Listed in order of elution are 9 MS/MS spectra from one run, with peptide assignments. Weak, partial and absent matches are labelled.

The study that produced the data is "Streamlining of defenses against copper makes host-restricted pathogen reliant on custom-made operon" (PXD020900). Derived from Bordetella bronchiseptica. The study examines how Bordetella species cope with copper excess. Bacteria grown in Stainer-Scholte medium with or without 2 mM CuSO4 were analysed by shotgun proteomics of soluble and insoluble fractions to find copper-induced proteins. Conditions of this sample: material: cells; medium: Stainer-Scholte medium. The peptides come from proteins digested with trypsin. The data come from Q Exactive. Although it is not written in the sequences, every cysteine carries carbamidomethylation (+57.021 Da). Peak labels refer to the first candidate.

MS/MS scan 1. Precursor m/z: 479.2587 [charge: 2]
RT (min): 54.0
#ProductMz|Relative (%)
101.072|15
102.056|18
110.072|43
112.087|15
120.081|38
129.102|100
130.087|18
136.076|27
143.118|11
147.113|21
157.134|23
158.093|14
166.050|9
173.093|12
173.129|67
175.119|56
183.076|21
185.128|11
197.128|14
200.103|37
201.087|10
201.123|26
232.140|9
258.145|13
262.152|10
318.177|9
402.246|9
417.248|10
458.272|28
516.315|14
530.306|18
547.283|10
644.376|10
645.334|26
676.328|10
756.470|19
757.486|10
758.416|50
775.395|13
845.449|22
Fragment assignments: 175.119 (y1), 758.416 (y7), 200.103 (b2), 645.334 (y6), 183.076 (b2-NH3), 530.306 (y5), 112.087 (immonium R-NH3), 101.072 (immonium Q), 158.093 (y1-NH3), 402.246 (y4)
Likeliest peptide: AQIDQGGLR
Posterior probability: 0.95
Not ruled out: none in contention
Mods: none
Monoisotopic mass: 956.5039 Da
Protein: PF11339 family protein (L490_1156, A0ABR4R899)
Measured neutral mass: 956.503 Da
Residues the ladder does not order: A1-Q2, G6-L8

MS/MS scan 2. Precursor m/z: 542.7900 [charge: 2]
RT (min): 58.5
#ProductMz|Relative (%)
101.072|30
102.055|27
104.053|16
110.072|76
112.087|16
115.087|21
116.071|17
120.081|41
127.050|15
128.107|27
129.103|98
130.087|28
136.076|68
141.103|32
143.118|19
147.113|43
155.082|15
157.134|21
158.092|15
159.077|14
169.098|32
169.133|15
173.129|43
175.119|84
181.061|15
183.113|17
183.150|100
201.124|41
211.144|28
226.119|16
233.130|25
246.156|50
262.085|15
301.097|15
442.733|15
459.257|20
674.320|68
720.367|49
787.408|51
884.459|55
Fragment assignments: -
Likeliest peptide: none found
Measured neutral mass: 1083.565 Da

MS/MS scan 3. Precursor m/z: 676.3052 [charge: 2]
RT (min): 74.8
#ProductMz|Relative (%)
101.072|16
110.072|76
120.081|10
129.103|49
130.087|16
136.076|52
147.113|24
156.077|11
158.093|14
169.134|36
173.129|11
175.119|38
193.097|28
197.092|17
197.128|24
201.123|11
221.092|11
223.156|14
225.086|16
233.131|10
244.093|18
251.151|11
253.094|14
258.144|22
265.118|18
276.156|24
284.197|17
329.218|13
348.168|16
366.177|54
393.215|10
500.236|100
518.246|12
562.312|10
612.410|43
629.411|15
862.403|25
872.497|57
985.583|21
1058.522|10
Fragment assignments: -
Likeliest peptide: unassigned
Measured neutral mass: 1350.596 Da

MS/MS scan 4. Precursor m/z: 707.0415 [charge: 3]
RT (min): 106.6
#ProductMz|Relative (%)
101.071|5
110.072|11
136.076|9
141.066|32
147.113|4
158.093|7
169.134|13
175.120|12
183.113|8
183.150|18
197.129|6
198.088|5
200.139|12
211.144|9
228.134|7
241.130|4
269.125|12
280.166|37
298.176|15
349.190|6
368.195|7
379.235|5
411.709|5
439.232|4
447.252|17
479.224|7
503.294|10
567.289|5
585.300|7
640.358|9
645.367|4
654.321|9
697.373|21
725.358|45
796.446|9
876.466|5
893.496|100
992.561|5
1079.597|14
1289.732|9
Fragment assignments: 893.496 (y7), 141.066 (b2-H2O), 447.252 (y7 2+), 175.120 (y1), 158.093 (y1-NH3), 876.466 (y7-NH3), 992.561 (y8), 101.071 (immonium Q)
Likeliest peptide: TGKEMRPNNVVSFLSQRR
Posterior probability: 0.60
Not ruled out: something unlisted 0.40
Measured neutral mass: 2118.103 Da

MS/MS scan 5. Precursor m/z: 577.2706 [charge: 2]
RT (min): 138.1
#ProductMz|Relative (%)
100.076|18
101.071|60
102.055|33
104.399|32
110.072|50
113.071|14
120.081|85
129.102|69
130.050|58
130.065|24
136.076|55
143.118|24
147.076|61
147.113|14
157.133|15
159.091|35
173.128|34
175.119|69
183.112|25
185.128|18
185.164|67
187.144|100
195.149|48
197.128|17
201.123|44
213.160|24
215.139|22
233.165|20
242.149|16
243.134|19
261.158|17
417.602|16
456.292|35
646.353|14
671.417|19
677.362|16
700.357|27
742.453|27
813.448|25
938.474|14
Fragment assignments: -
Likeliest peptide: unidentified
Measured neutral mass: 1152.527 Da

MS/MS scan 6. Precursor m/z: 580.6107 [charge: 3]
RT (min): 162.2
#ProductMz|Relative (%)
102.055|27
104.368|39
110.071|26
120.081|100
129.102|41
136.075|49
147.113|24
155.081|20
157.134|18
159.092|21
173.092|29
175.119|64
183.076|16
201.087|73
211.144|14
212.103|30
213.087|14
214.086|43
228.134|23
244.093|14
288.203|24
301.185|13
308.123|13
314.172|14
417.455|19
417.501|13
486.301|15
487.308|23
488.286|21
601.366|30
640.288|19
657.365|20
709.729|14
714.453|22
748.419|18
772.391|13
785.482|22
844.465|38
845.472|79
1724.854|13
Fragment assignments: 120.081 (immonium F), 136.075 (immonium Y), 129.102 (y1-H2O), 102.055 (immonium E), 147.113 (y1), 228.134 (b3), 159.092 (immonium W), 657.365 (y6), 772.391 (y7), 301.185 (y3)
Likeliest peptide: GGIFM[+15.9949]YPWDAREPGK
Posterior probability: 0.80
Not ruled out: something unlisted 0.20
Measured neutral mass: 1738.810 Da

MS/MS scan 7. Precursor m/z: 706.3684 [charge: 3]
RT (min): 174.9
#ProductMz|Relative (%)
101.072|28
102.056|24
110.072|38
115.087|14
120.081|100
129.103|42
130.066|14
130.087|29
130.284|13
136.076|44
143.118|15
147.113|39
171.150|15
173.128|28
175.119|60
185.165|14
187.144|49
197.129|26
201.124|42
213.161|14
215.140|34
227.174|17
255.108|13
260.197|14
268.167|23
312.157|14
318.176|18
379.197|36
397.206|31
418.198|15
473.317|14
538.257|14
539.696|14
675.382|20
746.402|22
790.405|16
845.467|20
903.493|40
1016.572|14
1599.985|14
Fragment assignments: -
Likeliest peptide: none found
Measured neutral mass: 2116.083 Da

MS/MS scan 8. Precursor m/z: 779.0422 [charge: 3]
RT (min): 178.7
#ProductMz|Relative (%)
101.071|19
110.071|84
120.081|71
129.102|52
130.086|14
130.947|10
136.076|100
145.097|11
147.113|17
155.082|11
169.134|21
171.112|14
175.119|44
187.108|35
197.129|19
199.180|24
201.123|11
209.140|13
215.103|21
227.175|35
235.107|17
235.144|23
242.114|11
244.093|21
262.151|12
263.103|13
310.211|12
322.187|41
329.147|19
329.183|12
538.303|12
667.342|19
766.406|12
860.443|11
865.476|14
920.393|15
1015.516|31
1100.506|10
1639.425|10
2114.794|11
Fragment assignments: -
Likeliest peptide: no reliable match
Measured neutral mass: 2334.105 Da

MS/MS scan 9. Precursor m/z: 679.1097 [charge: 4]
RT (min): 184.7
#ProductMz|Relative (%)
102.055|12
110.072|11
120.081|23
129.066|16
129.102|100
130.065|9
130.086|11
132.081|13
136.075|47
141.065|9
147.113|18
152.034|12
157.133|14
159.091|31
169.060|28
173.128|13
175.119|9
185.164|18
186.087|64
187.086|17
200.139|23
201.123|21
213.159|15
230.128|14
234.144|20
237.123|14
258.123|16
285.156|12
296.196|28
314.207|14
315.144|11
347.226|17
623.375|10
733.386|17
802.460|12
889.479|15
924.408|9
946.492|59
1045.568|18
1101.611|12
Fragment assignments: 129.102 (y1-H2O), 946.492 (y9), 159.091 (immonium W), 200.139 (a2), 1045.568 (y10), 147.113 (y1), 102.055 (immonium E), 130.086 (y1-NH3)
Likeliest peptide: QVLDGMVERQWGRIVNISSVNGQK
Posterior probability: 0.60
Not ruled out: something unlisted 0.40
Measured neutral mass: 2712.410 Da